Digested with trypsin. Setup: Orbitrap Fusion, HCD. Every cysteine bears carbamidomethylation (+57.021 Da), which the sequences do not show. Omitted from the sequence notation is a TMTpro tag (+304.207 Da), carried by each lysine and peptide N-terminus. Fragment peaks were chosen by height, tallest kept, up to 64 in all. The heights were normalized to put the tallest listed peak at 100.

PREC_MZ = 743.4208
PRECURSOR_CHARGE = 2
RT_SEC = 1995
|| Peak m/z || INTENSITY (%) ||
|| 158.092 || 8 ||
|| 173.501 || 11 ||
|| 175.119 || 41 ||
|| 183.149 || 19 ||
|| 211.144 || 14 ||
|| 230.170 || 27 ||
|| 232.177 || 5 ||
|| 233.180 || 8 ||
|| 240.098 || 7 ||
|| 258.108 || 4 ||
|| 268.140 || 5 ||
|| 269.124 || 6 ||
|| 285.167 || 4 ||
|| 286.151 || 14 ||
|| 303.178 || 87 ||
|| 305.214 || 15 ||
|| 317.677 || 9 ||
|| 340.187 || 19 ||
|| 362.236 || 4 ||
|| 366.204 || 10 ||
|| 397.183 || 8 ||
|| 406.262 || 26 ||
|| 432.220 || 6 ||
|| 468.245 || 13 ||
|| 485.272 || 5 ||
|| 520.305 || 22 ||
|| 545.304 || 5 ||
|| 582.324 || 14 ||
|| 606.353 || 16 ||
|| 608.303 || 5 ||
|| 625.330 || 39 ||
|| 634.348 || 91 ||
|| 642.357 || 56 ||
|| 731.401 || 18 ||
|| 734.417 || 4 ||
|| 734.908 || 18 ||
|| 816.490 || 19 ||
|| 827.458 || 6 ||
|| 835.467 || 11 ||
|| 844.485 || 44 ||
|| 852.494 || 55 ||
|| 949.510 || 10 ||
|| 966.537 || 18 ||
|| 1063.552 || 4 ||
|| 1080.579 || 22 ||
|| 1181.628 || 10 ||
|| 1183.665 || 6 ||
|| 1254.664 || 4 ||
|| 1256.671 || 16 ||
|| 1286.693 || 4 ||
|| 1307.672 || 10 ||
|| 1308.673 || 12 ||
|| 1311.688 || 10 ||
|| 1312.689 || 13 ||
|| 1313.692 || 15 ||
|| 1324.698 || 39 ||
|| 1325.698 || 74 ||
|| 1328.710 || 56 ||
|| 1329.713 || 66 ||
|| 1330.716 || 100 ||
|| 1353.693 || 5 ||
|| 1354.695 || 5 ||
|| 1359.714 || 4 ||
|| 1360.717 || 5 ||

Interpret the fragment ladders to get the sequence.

The neutral mass calculated from the precursor m/z 743.4208 and charge 2+ is 1484.827 Da.

y ladder (C-terminus first), start = water + proton (19.018):
y1 175.119: +156.101 = R
y2 303.178: +128.059 = Q
y3 432.220: +129.042 = E
y4 545.304: +113.084 = L/I
y5 642.357: +97.053 = P
y7 852.494: +210.137 = a mass that would fit L/I + P
y8 966.537: +114.043 = N
y9 1080.579: +114.042 = N
Going from the last y ion to the whole peptide (MH+): 405.26 = T with the terminal +304.21

The b series is read from the N-terminus and starts from a proton (1.007):
b1 406.262: +405.255 = T with the terminal +304.21
b2 520.305: +114.043 = N
b3 634.348: +114.043 = N
b4 731.401: +97.053 = P
b5 844.485: +113.084 = L/I
b 1183.665: +339.180 = a gap (residues unknown)
End of the b ladder to MH+ - H2O: 284.16 = a mass that would fit Q + R

TNNPLPLEQR, calculated mass 1484.827 Da, is the peptide that was matched. Note that the steps do not separate L from I.

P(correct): 99%
Assignments:
* 634.348 = b3
* 303.178 = y2
* 642.357 = y5
* 852.494 = y7
* 844.485 = b5
* 175.119 = y1
* 625.330 = y5-NH3
* 406.262 = b1
* 1080.579 = y9
* 520.305 = b2
* 340.187 = int(PLE)
* 816.490 = a5
* 183.149 = int(PL-CO)
* 731.401 = b4
* 734.908 = parent-NH3++
* 966.537 = y8
* 606.353 = a3
* 305.214 = cleaved tag
* 286.151 = y2-NH3
* 211.144 = int(PL)
* 468.245 = int(PLEQ)
* 835.467 = y7-NH3
* 949.510 = y8-NH3
* 158.092 = y1-NH3
* 240.098 = int(EQ-H2O)
* 1183.665 = b8
* 432.220 = y3
* 827.458 = b5-NH3
* 545.304 = y4
* 734.417 = parent-H2O++
* 1063.552 = y9-NH3
* 285.167 = y2-H2O
* 258.108 = int(EQ)